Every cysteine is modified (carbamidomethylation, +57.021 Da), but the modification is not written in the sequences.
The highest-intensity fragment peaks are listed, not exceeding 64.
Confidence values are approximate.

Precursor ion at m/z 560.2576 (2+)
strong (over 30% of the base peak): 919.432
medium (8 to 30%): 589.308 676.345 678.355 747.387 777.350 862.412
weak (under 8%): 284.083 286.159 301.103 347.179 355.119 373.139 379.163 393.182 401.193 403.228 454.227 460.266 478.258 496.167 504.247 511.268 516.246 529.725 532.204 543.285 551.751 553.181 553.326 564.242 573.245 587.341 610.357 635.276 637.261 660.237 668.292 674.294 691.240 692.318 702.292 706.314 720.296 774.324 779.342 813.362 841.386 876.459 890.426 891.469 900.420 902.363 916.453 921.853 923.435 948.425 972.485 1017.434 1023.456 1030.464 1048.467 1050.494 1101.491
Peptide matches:
- AEGDASELEAK (99%)
Calculated monoisotopic mass: 1118.5091 Da; Error: -7.6 ppm; Explained intensity: 62%; Backbone bonds with an ion: 8 of 10; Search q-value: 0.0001; From protein: arginine--tRNA ligase (PDIGIT_LOCUS14096, A0A9W4XUA5); Position in protein: 337-347; Organism: Periconia digitata; Order not shown by the fragments: L8-E9, A10-K11
What each peak is:
286.159	y5-H2O++
355.119	b4-H2O
373.139	b4
460.266	y4
551.751	prec-NH3++
589.308	y5
660.237	b7
676.345	y6
747.387	y7
862.412	y8
902.363	b9
919.432	y9
1030.464	y10-H2O
1048.467	y10

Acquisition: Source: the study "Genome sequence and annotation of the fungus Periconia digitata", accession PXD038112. The sample was sourced from Periconia digitata. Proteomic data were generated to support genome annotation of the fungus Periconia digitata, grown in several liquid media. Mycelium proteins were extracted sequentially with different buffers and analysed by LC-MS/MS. Sample details: strain: Y3 (CNCM I-4278); material: mycelium. The sample was digested using trypsin. Mass spectrometer: timsTOF Pro.